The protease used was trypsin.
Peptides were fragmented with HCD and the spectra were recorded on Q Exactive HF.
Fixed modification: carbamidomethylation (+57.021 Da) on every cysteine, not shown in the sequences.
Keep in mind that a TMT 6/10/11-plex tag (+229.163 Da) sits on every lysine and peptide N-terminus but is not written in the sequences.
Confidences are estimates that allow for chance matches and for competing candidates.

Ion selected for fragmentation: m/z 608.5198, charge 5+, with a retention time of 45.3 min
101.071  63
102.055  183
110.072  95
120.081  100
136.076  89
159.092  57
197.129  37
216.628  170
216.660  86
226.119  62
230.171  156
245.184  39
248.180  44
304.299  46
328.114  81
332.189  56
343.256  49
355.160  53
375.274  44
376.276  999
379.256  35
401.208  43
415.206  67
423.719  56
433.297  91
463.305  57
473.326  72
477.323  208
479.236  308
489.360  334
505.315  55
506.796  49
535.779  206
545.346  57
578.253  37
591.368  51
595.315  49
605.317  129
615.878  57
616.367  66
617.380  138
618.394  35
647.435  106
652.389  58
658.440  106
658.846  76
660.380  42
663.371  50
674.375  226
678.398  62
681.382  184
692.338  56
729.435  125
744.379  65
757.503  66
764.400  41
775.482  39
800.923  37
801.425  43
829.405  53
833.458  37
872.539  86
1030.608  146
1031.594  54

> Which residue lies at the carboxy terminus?
Lysine, written K.

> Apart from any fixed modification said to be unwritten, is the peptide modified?
No modification to report.

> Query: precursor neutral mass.
Neutral mass = 5 × (m/z − 1.00728) = 3037.563 Da.

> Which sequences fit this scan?
YPDSHQLFVGNLPHDIDENELK
Match probability: 0.99

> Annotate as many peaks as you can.
376.276 (y1), 489.360 (y2), 245.184 (y2++), 605.317 (b3), 829.405 (b5), 415.206 (b5++), 479.236 (b6++), 535.779 (b7++), 658.846 (b9++), 744.379 (b11++), 800.923 (b12++), 101.071 (Q immonium), 102.055 (E immonium), 110.072 (H immonium), 120.081 (F immonium), 136.076 (Y immonium), 230.171 (tag ion), 801.425 (b12++ isotope)

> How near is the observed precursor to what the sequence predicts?
Calculated m/z 608.5183 implies an error of +2.5 ppm.

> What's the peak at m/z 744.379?
m/z 744.379 represents b11++, namely the first 11 residues (YPDSHQLFVGN), charge 2+.

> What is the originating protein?
G3BP stress granule assembly factor 2 (G3bp2, A0ABK0L449), residues 344 to 365.